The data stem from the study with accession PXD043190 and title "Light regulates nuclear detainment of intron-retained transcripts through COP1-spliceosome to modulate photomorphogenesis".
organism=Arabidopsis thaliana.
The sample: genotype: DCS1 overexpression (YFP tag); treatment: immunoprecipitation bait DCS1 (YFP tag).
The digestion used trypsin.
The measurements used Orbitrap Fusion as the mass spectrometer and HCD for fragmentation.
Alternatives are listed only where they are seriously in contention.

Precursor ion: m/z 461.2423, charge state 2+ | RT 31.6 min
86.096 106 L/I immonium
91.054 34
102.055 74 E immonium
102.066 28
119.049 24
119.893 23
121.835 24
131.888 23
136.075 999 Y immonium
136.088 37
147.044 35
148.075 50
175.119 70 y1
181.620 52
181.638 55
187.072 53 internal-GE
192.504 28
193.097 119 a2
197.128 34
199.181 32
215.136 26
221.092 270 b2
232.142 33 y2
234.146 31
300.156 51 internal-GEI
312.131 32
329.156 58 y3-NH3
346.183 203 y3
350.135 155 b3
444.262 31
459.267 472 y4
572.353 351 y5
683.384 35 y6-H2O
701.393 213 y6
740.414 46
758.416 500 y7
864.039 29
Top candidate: YGEIINGR
Estimated confidence: 99%
Modified residues: none; Explained intensity: 85%; Cleavages seen: 7 of 7; Measured neutral mass: 920.470 Da; Peptide ends: one end was not made by the enzyme; Order not shown by the fragments: none